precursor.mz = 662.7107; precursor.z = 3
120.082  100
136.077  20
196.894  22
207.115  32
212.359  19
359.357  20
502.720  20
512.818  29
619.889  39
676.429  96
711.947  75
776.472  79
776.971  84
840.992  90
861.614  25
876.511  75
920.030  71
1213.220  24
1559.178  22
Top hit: FSAEEALTLGIVDRIVPR
Estimated probability: 90%
Mods: none
Molecular formula: C89H148N24O27
Calculated monoisotopic mass: 1985.0946 Da
Precursor error: +7.9 ppm
Matched intensity: 82%
Cleavages seen: 8 of 17
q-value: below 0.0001
Neutral mass: 1985.110 Da
Residues the ladder does not order: T8-L9, G10-R18
Fragment assignments:
512.82 y9^2+
619.89 y11^2+
676.43 y12^2+
711.95 y13^2+
776.47 y14^2+
840.99 y15^2+
876.51 y16^2+
920.03 y17^2+
207.12 a2
120.08 Imm-F
776.97 y14^2+ iso1

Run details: Sample conditions: material: cells; genotype: wild type; treatment: electron donor: ethanol; dose: 20 mM; medium: sulfate basal medium with cobalt and vitamin B12; time: mid-exponential phase. enzyme=trypsin. Mass spectrometer Orbitrap Exploris 480, fragmentation HCD.